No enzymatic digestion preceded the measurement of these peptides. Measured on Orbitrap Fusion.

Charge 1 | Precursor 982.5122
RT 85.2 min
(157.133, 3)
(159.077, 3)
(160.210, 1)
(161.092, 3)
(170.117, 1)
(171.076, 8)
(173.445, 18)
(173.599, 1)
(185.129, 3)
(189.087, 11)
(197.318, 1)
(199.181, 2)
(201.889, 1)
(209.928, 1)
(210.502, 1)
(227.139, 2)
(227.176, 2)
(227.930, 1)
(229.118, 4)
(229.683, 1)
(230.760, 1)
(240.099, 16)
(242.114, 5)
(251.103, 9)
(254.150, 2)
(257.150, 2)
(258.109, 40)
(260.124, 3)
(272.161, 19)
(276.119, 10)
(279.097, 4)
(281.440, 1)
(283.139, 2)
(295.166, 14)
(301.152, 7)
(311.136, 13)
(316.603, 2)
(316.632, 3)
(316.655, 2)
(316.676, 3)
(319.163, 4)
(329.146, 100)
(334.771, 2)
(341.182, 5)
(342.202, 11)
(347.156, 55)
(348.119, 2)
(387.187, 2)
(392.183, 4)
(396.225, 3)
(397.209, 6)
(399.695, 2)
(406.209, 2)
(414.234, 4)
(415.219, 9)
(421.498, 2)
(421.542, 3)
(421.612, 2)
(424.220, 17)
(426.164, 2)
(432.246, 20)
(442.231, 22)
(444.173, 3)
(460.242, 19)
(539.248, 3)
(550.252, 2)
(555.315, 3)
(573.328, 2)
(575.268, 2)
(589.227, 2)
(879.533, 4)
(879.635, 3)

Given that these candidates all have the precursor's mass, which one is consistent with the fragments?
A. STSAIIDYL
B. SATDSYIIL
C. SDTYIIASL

Selected: A, STSAIIDYL. Looking at matched b and y ions, we get 6 for A, 2 for B and 0 for C.

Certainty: 0.99
Annotated peaks:
157.133,internal AI-CO
159.077,internal SA
161.092,a2
185.129,internal AI
189.087,b2
199.181,internal II-CO
227.176,internal II
229.118,internal ID
242.114,internal TSA-H2O
251.103,internal DY-CO
254.150,internal SAI-H2O
260.124,internal TSA
272.161,internal SAI
276.119,b3
279.097,internal DY
295.166,y2
319.163,a4
329.146,b4-H2O
342.202,internal IID
347.156,b4
392.183,y3-H2O
432.246,a5
442.231,b5-H2O
460.242,b5
555.315,b6-H2O
573.328,b6